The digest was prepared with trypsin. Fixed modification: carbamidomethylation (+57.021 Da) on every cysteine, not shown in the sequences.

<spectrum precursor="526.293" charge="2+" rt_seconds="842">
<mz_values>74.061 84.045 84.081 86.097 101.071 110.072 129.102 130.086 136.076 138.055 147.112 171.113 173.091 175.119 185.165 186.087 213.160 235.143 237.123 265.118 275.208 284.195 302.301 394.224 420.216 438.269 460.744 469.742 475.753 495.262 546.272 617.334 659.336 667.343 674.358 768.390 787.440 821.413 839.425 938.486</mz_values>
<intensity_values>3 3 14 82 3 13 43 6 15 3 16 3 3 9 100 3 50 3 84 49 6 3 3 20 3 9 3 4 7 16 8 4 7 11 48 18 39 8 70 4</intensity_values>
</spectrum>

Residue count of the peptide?
10 residues in total.

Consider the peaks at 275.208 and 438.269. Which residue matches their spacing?
Taking the difference yields 163.061, in agreement with tyrosine (Y), residue mass 163.063.

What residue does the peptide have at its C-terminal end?
Lysine, symbol K.

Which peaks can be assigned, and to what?
74.061 = T immonium, 84.081 = K-NH3 immonium, 86.097 = L/I immonium, 129.102 = y1-H2O, 130.086 = y1-NH3, 136.076 = Y immonium, 147.112 = y1, 171.113 = internal-VA, 173.091 = internal-AT, 185.165 = a2, 213.160 = b2, 275.208 = y2, 284.195 = b3, 420.216 = y8^2+, 438.269 = y3, 460.744 = y9-H2O^2+, 469.742 = y9^2+, 667.343 = y6, 768.390 = y7, 821.413 = y8-H2O, 839.425 = y8, 938.486 = y9

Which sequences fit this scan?
IVATGGDYKK
Certainty: near certain
Could also be: none found

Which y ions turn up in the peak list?
y1, y2, y3, y6, y7, y8 and y9.